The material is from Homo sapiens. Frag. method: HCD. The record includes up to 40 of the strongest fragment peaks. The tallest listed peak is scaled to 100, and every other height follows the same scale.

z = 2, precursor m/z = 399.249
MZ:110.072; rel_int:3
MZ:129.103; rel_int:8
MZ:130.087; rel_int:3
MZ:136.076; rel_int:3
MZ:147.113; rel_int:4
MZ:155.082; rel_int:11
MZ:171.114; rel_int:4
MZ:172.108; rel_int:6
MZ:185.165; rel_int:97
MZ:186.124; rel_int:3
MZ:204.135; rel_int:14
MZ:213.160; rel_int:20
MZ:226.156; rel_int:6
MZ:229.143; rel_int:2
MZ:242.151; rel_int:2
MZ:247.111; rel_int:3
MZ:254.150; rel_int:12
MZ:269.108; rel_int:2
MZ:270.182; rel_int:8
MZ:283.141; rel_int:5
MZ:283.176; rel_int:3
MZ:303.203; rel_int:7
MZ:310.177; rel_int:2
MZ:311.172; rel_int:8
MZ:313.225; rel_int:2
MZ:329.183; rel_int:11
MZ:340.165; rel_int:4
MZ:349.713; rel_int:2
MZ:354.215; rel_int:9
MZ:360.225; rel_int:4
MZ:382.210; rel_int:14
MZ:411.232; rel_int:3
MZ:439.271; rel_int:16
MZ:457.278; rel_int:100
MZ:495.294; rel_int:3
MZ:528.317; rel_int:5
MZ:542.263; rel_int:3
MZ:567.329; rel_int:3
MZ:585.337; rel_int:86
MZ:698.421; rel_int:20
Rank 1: VLGAPGVGK [99%]
Modified residues: none; Chemical formula: C36H64N10O10; Bonds covered: 8 of 8; Precursor neutral mass: 796.483 Da
Matched peaks:
129.103  y1-H2O
130.087  y1-NH3
147.113  y1
155.082  PG internal
171.114  LG internal
185.165  a2
186.124  y2-H2O
204.135  y2
213.160  b2
229.143  y5++
242.151  LGA internal
254.150  PGV internal
270.182  b3
283.141  GAPG internal
303.203  y3
311.172  PGVG internal
349.713  y8++
360.225  y4
457.278  y5
495.294  b6
528.317  y6
585.337  y7
698.421  y8